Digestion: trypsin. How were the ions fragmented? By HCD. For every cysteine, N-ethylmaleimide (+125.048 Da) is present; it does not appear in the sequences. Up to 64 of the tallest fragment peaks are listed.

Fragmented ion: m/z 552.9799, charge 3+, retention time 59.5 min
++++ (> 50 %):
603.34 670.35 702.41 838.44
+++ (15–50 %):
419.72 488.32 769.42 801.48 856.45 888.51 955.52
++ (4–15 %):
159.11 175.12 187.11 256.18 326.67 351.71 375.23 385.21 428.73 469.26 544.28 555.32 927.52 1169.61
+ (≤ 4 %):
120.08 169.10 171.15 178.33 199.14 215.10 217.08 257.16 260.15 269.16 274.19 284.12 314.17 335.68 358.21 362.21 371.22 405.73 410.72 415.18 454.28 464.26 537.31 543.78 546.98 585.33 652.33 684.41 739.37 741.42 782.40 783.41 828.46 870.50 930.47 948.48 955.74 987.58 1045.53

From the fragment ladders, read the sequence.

Precursor at m/z 552.9799 and 3+, hence neutral mass 1655.918 Da.

y ions read from the C-terminal end; the starting point is water plus a proton (19.018):
y1 175.12: +156.10 = R
y2 274.19: +99.07 = V
y3 375.23: +101.04 = T
y4 488.32: +113.09 = L/I
y5 603.34: +115.02 = D
y6 702.41: +99.07 = V
y7 801.48: +99.07 = V
y8 888.51: +87.03 = S
y9 987.58: +99.07 = V
From the end of the y ladder to the whole peptide (MH+): 669.35 = an open gap

In the b series, reading runs from the N-terminus and begins at a proton (1.007):
b2 256.18: +255.17 = tentatively R + V, order unknown
b4 454.28: +198.10 = tentatively P + T, order unknown
b5 555.32: +101.04 = T
b6 670.35: +115.03 = D
b7 769.42: +99.07 = V
b8 856.45: +87.03 = S
b9 955.52: +99.07 = V
b11 1169.61: +214.09 = tentatively D + V, order unknown

Sequence with mass gaps: <255.17><198.10>TDVSVVDLTVR. Mass does not tell L from I, so L stands for either.

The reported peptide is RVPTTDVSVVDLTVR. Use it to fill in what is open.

255.17: RV, 255.170 by calculation
198.10: PT, 198.100 by calculation
The peptide's calculated mass is 1655.921 Da.

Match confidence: 0.99
Annotation: 175.12 -> y1 +R, 274.19 -> y2 +V, 375.23 -> y3 +T, 488.32 -> y4 +L, 603.34 -> y5 +D, 702.41 -> y6 +V, 351.71 -> y6 2+, 801.48 -> y7 +V, 888.51 -> y8 +S, 987.58 -> y9 +V, 256.18 -> b2 +RV, 454.28 -> b4 +PT, 555.32 -> b5 +T, 670.35 -> b6 +D, 335.68 -> b6 2+, 769.42 -> b7 +V, 385.21 -> b7 2+, 856.45 -> b8 +S, 428.73 -> b8 2+, 955.52 -> b9 +V, 1169.61 -> b11 +VD, 257.16 -> y2-NH3, 358.21 -> y3-NH3, 585.33 -> y5-H2O, 684.41 -> y6-H2O, 870.50 -> y8-H2O, 120.08 -> b2-NH3 2+, 537.31 -> b5-H2O, 269.16 -> b5-H2O 2+, 652.33 -> b6-H2O, 326.67 -> b6-H2O 2+, 838.44 -> b8-H2O, 419.72 -> b8-H2O 2+, 469.26 -> b9-H2O 2+, 828.46 -> a8, 927.52 -> a9, 546.98 -> precursor-H2O 3+, 159.11 -> int(VS-CO), 169.10 -> int(VS-H2O), 171.15 -> int(VV-CO), 187.11 -> int(VS), 199.14 -> int(VV), 215.10 -> int(DV), 217.08 -> int(TD), 314.17 -> int(VVD), 415.18 -> int(PTTD)